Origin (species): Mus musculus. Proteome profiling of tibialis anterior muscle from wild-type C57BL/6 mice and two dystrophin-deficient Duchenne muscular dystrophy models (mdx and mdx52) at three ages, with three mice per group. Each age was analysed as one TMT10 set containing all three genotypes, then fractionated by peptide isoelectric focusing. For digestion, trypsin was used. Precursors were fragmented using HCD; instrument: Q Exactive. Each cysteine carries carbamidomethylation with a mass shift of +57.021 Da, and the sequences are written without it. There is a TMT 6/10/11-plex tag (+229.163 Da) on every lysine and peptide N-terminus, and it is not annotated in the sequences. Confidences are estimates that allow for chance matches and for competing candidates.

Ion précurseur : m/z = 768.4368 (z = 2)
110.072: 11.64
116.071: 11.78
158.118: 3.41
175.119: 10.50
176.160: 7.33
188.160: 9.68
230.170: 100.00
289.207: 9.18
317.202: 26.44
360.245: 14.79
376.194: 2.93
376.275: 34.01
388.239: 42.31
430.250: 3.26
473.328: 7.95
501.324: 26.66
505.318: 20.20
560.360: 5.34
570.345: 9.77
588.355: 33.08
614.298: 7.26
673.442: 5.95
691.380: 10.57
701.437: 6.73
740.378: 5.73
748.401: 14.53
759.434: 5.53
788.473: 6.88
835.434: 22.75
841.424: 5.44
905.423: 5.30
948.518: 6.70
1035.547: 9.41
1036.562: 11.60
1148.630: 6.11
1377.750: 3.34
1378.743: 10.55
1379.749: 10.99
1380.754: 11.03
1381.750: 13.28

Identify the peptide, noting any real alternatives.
{"SALSISGGEEK": 0.99}

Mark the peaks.
- 230.170: intact tag
- 289.207: a1
- 317.202: b1
- 360.245: a2
- 376.275: y1
- 388.239: b2
- 473.328: a3
- 501.324: b3
- 505.318: y2
- 560.360: a4
- 570.345: b4-18
- 588.355: b4
- 673.442: a5
- 691.380: y4
- 701.437: b5
- 748.401: y5
- 759.434: prec-18^2
- 788.473: b6
- 835.434: y6
- 948.518: y7
- 1035.547: y8
- 1148.630: y9

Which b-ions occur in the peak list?
b1, b2, b3, b4, b5 and b6.

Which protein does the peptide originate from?
Nebulin (Neb, A0A571BF58), residues 7394 to 7404 (not unique: other genes encoding it, 1).